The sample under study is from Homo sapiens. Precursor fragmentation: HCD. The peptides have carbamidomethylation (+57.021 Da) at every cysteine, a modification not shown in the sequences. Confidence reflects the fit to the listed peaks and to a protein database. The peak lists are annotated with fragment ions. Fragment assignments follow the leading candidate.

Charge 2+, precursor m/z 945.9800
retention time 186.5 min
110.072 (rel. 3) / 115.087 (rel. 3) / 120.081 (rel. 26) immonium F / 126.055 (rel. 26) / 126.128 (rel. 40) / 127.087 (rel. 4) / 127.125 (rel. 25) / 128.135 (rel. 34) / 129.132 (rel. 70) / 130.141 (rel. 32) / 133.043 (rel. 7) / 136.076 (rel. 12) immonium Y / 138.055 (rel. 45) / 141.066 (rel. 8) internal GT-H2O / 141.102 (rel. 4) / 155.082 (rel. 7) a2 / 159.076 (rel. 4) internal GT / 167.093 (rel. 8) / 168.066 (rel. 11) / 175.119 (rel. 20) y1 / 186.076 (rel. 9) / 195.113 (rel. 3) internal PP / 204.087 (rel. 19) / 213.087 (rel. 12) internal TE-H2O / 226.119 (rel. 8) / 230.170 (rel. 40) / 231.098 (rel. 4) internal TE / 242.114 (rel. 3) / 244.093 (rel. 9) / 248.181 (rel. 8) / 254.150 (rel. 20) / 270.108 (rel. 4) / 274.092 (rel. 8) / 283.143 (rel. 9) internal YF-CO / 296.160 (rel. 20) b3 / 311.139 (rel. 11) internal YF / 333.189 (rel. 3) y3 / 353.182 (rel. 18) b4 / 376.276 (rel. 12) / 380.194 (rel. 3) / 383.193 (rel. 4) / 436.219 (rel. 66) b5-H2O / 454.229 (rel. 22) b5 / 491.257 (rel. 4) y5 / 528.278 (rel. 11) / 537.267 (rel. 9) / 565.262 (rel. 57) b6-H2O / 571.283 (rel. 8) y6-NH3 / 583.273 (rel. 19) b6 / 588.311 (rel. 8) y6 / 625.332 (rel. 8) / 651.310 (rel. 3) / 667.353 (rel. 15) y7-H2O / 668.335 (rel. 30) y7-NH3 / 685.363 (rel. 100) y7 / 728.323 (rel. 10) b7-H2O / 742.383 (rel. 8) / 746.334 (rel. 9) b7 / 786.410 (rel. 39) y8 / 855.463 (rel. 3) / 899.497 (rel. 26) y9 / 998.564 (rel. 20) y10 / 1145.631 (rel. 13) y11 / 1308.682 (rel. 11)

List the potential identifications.
[-17.0265]-QALGTEYFVLTPPGTSAR 0.99